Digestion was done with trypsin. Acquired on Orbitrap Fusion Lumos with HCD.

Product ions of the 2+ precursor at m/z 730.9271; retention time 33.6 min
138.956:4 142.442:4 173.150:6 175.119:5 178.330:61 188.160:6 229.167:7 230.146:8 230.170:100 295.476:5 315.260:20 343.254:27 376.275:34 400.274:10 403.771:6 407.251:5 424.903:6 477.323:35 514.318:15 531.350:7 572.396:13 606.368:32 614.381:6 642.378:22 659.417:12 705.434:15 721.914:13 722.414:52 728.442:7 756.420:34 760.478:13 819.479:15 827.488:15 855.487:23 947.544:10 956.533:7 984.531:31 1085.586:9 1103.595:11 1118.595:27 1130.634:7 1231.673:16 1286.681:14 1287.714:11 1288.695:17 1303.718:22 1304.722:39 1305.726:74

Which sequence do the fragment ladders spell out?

The precursor's neutral mass is 1459.840 Da, given m/z 730.9271 and charge 2+.

Here is the y series, read from the C-terminus and starting from water plus a proton (19.018):
y1 376.275: +357.257 = K(+229.16)
y2 477.323: +101.048 = T
y3 606.368: +129.045 = E
y4 705.434: +99.066 = V
y5 819.479: +114.045 = N
y6 947.544: +128.065 = Q
y8 1118.595: +171.051 = a gap that fits G + N (order open)
Mass difference, last y ion to MH+: 342.25 = L/I with the terminal +229.16

b-ion ladder, read starting at the N-terminus, from a single proton (1.007):
b1 343.254: +342.247 = L/I with the terminal +229.16
b2 400.274: +57.020 = G
b3 514.318: +114.044 = N
b4 642.378: +128.060 = Q
b5 756.420: +114.042 = N
b6 855.487: +99.067 = V
b7 984.531: +129.044 = E
b8 1085.586: +101.055 = T
From the final b ion to the whole peptide (MH+ minus water): 357.25 = K(+229.16)

So the match is (tmt)-LGNQNVETK(tmt), and its mass works out to 1459.840 Da. The mass differences alone cannot distinguish L from I.

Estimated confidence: 0.99
Peak assignments: 230.170 (whole tag) | 722.414 (parent-NH3++) | 477.323 (y2) | 376.275 (y1) | 756.420 (b5) | 606.368 (y3) | 984.531 (b7) | 343.254 (b1) | 1118.595 (y8) | 855.487 (b6) | 642.378 (b4) | 315.260 (a1) | 514.318 (b3) | 827.488 (a6) | 819.479 (y5) | 705.434 (y4) | 721.914 (parent-H2O++) | 400.274 (b2) | 947.544 (y6) | 1085.586 (b8) | 956.533 (a7) | 614.381 (a4)